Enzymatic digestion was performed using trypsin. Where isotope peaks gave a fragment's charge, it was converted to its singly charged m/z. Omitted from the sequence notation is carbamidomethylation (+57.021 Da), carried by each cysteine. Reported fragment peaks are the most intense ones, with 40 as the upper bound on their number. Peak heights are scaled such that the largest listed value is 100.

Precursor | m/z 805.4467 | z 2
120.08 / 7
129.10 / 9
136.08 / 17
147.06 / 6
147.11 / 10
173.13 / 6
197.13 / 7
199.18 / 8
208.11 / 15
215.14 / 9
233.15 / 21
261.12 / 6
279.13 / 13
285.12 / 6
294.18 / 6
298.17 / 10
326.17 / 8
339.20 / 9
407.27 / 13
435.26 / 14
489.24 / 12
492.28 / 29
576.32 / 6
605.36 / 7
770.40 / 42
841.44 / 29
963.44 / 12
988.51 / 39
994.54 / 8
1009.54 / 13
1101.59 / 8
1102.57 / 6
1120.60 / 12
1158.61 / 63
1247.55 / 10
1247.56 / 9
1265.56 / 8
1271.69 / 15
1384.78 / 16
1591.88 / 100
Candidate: QPLIGLFAPGNMPVR
How sure: high, 99%
Modified residues: none
Calculated mass: 1608.8810 Da
Precursor mass error: -1.3 ppm
Backbone bonds with an ion: 7 of 14
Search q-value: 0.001
Neutral mass: 1608.879 Da
Annotation:
120.08	immonium F
197.13	int(PV)
208.11	b2-18
339.20	b3
435.26	b4-17
492.28	b5-17
605.36	b6-17
770.40	y7
841.44	y8
988.51	y9
1101.59	y10
1158.61	y11
1271.69	y12
1384.78	y13